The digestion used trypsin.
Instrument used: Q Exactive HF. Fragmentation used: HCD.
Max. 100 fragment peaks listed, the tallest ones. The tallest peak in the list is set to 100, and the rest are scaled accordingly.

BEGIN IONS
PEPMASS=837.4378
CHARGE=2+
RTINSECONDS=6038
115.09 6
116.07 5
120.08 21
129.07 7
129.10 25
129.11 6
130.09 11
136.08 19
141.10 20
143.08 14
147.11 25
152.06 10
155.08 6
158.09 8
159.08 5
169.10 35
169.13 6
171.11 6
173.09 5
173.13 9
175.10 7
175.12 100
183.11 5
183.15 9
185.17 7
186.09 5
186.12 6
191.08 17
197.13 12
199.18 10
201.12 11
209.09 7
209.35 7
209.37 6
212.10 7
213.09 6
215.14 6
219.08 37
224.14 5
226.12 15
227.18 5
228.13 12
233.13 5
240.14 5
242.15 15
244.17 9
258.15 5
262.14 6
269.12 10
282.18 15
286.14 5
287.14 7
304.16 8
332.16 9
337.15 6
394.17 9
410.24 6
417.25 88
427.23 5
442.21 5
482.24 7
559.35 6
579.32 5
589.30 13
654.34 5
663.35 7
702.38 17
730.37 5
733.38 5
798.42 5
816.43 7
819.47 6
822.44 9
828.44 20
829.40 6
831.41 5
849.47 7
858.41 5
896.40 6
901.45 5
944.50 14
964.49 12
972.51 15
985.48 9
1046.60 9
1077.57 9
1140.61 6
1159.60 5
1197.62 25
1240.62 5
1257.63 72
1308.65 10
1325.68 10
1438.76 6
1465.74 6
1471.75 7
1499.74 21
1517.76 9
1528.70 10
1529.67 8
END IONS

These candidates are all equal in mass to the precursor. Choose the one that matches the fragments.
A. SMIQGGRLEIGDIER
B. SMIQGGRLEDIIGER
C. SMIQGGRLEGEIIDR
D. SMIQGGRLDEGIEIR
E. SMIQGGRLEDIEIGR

It is A, SMIQGGRLEIGDIER. Ion types: b and y; matched: 14 for A, 11 for B, 10 for C, 10 for D and 10 for E.

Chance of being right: 99%
Ion assignments:
* 129.11 = imm R
* 158.09 = y1-NH3+
* 171.11 = int. IG
* 175.12 = y1+
* 186.09 = int. QG
* 191.08 = a2+
* 219.08 = b2+
* 242.15 = int. IQ
* 286.14 = int. IGD
* 287.14 = y2-NH3+
* 304.16 = y2+
* 332.16 = b3+
* 417.25 = y3+
* 442.21 = b4-H2O+
* 579.32 = y10++
* 589.30 = y5+
* 663.35 = y12-NH3++
* 702.38 = y6+
* 730.37 = b7+
* 828.44 = precursor-H2O++
* 831.41 = y7+
* 944.50 = y8+
* 972.51 = b9+
* 1140.61 = y10-NH3+
* 1197.62 = y11-NH3+
* 1240.62 = b12-NH3+
* 1257.63 = b12+
* 1325.68 = y12-NH3+
* 1438.76 = y13-NH3+
* 1471.75 = a14+
* 1499.74 = b14+